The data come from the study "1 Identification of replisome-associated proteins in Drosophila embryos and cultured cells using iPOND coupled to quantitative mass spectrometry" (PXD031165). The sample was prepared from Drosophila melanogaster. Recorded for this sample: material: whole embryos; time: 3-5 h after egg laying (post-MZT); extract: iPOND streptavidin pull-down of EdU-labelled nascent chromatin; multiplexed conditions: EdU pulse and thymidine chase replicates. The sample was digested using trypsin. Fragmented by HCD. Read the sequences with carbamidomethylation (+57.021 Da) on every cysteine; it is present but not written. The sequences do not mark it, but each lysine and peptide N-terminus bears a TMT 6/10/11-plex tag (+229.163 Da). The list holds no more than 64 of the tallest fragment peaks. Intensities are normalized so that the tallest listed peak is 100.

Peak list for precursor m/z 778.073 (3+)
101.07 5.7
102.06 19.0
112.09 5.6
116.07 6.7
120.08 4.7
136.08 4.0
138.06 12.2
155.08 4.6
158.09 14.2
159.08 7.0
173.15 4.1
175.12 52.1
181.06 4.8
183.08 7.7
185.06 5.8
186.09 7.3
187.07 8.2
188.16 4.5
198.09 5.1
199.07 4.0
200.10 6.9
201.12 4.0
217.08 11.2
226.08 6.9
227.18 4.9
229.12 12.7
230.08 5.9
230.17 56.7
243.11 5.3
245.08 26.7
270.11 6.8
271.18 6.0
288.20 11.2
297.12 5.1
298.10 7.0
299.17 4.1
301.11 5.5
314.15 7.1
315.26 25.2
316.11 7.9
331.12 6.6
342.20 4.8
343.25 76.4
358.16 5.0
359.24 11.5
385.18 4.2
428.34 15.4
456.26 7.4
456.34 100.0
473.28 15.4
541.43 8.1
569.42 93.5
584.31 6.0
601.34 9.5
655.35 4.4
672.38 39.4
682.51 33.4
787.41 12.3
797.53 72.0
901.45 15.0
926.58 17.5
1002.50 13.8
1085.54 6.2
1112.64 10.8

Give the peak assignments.
y1 +R = 175.12, y2 +L = 288.20, y3 +A = 359.24, y4 +N = 473.28, y5 +Q = 601.34, y6 +A = 672.38, y7 +D = 787.41, y8 +N = 901.45, y9 +T = 1002.50, b1 +L = 343.25, b2 +I = 456.34, b3 +I = 569.42, b4 +L = 682.51, b5 +D = 797.53, b6 +E = 926.58, b8 +AD = 1112.64, y1-17 = 158.09, y2-17 = 271.18, y4-17 = 456.26, y5-17 = 584.31, y6-17 = 655.35, y10-64 = 1085.54, a1 = 315.26, a2 = 428.34, a3 = 541.43, internal AD-28 = 159.08, internal NA = 186.09, internal AD = 187.07, internal AQ = 200.10, internal LD-28 = 201.12, internal DE-28 = 217.08, internal II = 227.18, internal LD = 229.12, internal ND = 230.08, internal QN = 243.11, internal DE = 245.08, internal DEA-18 = 298.10, internal NAL = 299.17, internal NDA = 301.11, internal AQN = 314.15, internal DEA = 316.11, internal TND = 331.12, internal ILD = 342.20, internal LDE = 358.16, internal AQNA = 385.18, Q immonium = 101.07, E immonium = 102.06, R-17 immonium = 112.09, tag ion = 230.17

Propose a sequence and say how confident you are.
LIILDEADAM(ox)TNDAQNALR (0.99)

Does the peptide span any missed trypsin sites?
Zero missed sites.

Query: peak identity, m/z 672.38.
Peak at m/z 672.38, assigned y6: the last 6 residues (AQNALR), charge 1+.

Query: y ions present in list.
y1, y2, y3, y4, y5, y6, y7, y8 and y9.

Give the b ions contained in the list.
b1, b2, b3, b4, b5, b6 and b8.